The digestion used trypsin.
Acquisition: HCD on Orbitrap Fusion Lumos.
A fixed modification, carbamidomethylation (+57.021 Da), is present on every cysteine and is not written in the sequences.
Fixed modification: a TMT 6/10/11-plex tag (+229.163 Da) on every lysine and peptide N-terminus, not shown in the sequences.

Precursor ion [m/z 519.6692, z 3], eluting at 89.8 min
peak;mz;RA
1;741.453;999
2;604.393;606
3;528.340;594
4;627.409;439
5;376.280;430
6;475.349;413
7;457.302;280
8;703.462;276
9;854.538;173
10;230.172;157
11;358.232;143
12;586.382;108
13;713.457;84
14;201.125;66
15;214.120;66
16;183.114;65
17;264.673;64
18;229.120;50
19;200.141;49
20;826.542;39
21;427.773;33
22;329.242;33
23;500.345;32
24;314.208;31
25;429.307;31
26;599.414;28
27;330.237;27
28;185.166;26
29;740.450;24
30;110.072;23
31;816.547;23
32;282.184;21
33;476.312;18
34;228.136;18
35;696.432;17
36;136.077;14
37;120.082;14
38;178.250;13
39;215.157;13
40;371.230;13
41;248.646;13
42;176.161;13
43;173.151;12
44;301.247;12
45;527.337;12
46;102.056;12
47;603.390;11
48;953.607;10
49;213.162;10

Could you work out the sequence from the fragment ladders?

Precursor m/z 519.6692 at 3+ works out to 1555.986 Da neutral mass.

With water plus a proton (19.018) as the starting point, the y ladder from the C-terminus reads:
y1 376.280: +357.262 = K(+229.16)
y2 475.349: +99.069 = V
y3 604.393: +129.044 = E
y4 703.462: +99.069 = V
y5 816.547: +113.085 = L/I
From the last y ion to the intact peptide (MH+): 740.45 = a gap, not read here

b ladder, starting at 1.007 for a proton, read from the N-terminus:
b1 358.232: +357.225 = Q with the terminal +229.16
b2 457.302: +99.070 = V
b3 528.340: +71.038 = A
b4 627.409: +99.069 = V
b5 741.453: +114.044 = N
b6 854.538: +113.085 = L/I
b7 953.607: +99.069 = V
Going from the last b ion to the whole peptide (MH+ minus water): 585.38 = a gap, not read here

We match the spectrum to QVAVNIVEVK, calculated mass 1555.970 Da. The steps do not tell L from I, so the letters chosen there are not shown by the ladders.

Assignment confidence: 99%
Ion assignments: y1 at 376.280, y2 at 475.349, y3 at 604.393, y4 at 703.462, y5 at 816.547, b1 at 358.232, b2 at 457.302, b3 at 528.340, b4 at 627.409, b5 at 741.453, b6 at 854.538, b7 at 953.607, y3-H2O at 586.382, a1 at 330.237, a2 at 429.307, a3 at 500.345, a4 at 599.414, a5 at 713.457, a6 at 826.542, IV-CO internal at 185.166, NI-CO internal at 200.141, VE-CO internal at 201.125, IV internal at 213.162, VN internal at 214.120, NI internal at 228.136, VE internal at 229.120, Imm-E at 102.056, intact tag at 230.172